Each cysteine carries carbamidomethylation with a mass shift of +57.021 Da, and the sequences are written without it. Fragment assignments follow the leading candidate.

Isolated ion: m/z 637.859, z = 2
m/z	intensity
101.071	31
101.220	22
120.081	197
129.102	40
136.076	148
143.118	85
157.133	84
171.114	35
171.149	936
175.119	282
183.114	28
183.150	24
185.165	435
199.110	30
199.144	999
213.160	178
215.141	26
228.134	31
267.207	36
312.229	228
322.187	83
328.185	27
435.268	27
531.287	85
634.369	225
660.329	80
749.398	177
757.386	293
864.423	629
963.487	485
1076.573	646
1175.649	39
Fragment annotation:
ion	m/z
y1	175.119
y2	322.187
y3	435.268
y5	634.369
y6	749.398
y7	864.423
y8	963.487
y9	1076.573
y10	1175.649
b2	199.144
b3	312.229
a2	171.149
int VL-CO	185.165
int VL	213.160
int LVD	328.185
Q immonium	101.071
F immonium	120.081
Peptide candidates:
1) VVLVDDQALFR (prob. 99%)
Modified residues: none
Chemical formula: C58H95N15O17
Calculated mass: 1273.7030 Da
Explained intensity: 84%
Bond coverage: 9 of 10
Neutral mass: 1273.703 Da

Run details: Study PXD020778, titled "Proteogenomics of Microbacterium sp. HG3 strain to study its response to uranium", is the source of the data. The sample analysed here came from Microbacterium sp. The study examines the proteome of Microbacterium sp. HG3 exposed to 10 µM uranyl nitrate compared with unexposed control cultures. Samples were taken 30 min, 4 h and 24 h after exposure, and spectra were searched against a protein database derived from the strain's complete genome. Recorded for this sample: strain: HG3. Peptides were produced with trypsin as the protease. Instrument used: Q Exactive HF.